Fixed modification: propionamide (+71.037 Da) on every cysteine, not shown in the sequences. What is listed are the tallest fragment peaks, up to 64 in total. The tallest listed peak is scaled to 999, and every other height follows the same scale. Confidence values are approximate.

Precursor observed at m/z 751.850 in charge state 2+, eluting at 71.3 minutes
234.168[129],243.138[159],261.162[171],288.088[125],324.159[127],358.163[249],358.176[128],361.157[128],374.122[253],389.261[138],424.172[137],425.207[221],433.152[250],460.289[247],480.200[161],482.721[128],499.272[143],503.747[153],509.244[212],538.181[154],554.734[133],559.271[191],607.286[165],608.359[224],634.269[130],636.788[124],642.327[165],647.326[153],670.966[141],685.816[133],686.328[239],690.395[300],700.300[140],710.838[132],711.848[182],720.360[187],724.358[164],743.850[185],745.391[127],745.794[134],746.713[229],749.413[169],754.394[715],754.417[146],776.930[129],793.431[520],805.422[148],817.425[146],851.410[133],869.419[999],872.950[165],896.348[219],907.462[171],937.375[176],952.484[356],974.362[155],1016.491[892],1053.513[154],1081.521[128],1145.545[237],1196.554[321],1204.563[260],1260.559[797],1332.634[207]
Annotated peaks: y4 at 460.29, y6 +M(ox)F at 754.39, y7 +D at 869.42, y8 +F at 1016.49, y9 +E at 1145.55, y10 +D at 1260.56, b2 +LE at 243.14, b3 +D at 358.16, b5 +EF at 634.27, b7 +DM(ox) at 896.35, y6-CH4SO at 690.40, y7-CH4SO at 805.42, y7-H2O at 851.41, int. EDE at 374.12
Suggested sequence: LEDEFDM(ox)FALTR (0.99)
Theoretical neutral mass: 1501.6759 Da
Matched intensity: 38%
Backbone bonds with an ion: 7 of 11
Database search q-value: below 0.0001
Source protein: Target of Myb1 membrane trafficking protein (TOM1, O60784)
Protein positions: 362-373
Species: Homo sapiens
Neutral mass: 1501.685 Da
Order not fixed by the main ion series: L1-E2, A9-R12

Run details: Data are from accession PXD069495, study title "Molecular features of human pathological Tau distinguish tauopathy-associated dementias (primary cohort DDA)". Sampled organism(s): Homo sapiens. Recorded for this sample: material: cerebral cortex; clinical group: chronic traumatic encephalopathy; extract: sarkosyl-insoluble fraction. The digestion used trypsin. Instrument = timsTOF Pro.